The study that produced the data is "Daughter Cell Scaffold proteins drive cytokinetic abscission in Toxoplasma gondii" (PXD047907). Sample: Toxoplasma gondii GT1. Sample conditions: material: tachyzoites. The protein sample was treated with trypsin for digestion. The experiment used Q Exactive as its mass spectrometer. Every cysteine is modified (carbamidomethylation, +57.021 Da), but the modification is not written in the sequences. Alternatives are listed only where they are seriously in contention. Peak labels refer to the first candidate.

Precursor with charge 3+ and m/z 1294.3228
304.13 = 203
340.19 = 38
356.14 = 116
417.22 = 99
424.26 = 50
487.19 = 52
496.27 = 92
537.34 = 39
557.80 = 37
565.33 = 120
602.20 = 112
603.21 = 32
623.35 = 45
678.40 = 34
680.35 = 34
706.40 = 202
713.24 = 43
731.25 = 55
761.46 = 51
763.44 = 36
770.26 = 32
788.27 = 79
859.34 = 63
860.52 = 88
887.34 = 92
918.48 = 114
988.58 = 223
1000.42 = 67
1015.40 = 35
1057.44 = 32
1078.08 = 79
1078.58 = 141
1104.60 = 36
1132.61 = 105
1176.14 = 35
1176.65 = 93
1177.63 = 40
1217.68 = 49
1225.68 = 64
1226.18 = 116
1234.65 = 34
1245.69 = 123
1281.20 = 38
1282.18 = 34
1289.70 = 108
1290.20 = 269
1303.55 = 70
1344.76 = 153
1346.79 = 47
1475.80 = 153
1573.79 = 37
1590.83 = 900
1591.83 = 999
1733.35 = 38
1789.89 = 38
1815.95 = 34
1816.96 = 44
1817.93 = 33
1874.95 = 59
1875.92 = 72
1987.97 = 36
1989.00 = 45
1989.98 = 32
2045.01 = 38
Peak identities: y3 304.13, int(PEI) 340.19, int(PEE) 356.14, y4 417.22, int(PVVQ) 424.26, int(PEEM) 487.19, b5 496.27, b11-H2O²⁺ 557.80, int(PKPEI) 565.33, b12²⁺ 623.35, a7 678.40, b7 706.40, int(PEEMDE) 731.25, b9 918.48, b20²⁺ 1078.08, b20²⁺+i 1078.58, b11 1132.61, b22²⁺ 1176.14, b22²⁺+i 1176.65, b23²⁺ 1225.68, b23²⁺+i 1226.18, b12 1245.69, b24-NH3²⁺ 1281.20, b24²⁺ 1289.70, b24²⁺+i 1290.20, y12 1303.55, b13 1344.76, b14 1475.80, b15-NH3 1573.79, b15 1590.83, b15+i 1591.83, b34²⁺ 1817.93
Peptide call: RGPANPLPDTIIVMDPKPEIPVVQPEEMDEGVLGPM
Match probability: 90%
PTMs: none; Monoisotopic mass: 3879.9461 Da; Error: +0.1 ppm; Order not fixed by the main ion series: R1-N5, P6-L7, P8-D9, T10-I11, P16-I20, P21-V22, P25-V32, P35-M36